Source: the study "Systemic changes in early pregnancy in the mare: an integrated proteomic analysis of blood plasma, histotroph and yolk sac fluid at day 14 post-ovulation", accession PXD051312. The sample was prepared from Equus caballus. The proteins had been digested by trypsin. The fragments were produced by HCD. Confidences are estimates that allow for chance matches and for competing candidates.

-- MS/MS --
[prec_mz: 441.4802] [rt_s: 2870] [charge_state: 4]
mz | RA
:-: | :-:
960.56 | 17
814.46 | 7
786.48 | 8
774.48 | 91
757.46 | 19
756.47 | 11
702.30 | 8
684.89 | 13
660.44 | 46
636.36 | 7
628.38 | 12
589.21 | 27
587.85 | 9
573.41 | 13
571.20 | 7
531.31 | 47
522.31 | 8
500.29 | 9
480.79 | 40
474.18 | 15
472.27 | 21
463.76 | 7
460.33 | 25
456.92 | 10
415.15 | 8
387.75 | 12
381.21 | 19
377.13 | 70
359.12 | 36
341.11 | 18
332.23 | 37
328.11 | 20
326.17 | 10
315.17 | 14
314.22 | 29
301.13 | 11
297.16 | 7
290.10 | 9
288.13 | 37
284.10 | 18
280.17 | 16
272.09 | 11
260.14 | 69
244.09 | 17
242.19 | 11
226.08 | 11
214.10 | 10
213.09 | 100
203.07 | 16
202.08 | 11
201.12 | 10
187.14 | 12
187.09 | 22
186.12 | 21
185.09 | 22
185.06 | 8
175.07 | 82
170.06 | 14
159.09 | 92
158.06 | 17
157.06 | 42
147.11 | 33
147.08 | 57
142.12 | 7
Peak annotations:
147.08,a2
147.11,y1
157.06,b2-18
159.09,imm. W
175.07,b2
185.06,int(SD-18)
185.09,int(DP-28)
186.12,int(KG)
201.12,int(SL)
202.08,int(NS)
203.07,int(SD)
213.09,int(DP)
242.19,int(LK)
244.09,b3-18
260.14,int(TW-28)
272.09,int(SSD-18)
288.13,int(TW)
290.10,int(SSD)
297.16,int(NSL-18)
301.13,int(WN)
314.22,y3-18
315.17,int(NSL)
326.17,int(PDL)
328.11,int(DPD)
332.23,y3
359.12,b4-18
377.13,b4
387.75,y7(2+)
415.15,int(SDPD)
460.33,y4
472.27,y8-17(2+)
474.18,b5
480.79,y8(2+)
522.31,y9-18(2+)
531.31,y9(2+)
571.20,b6-18
573.41,y5
587.85,y10(2+)
589.21,b6
636.36,y11-18(2+)
660.44,y6
684.89,y12-18(2+)
702.30,b7
756.47,y7-18
757.46,y7-17
774.48,y7
960.56,y8
Matches:
- SSSDPDLTWNSLKGKK, 0.99
Monoisotopic mass: 1761.8897 Da; Precursor mass error: +1.1 ppm; Intensity explained: 86%; Bond coverage: 12 of 15; Measured neutral mass: 1761.892 Da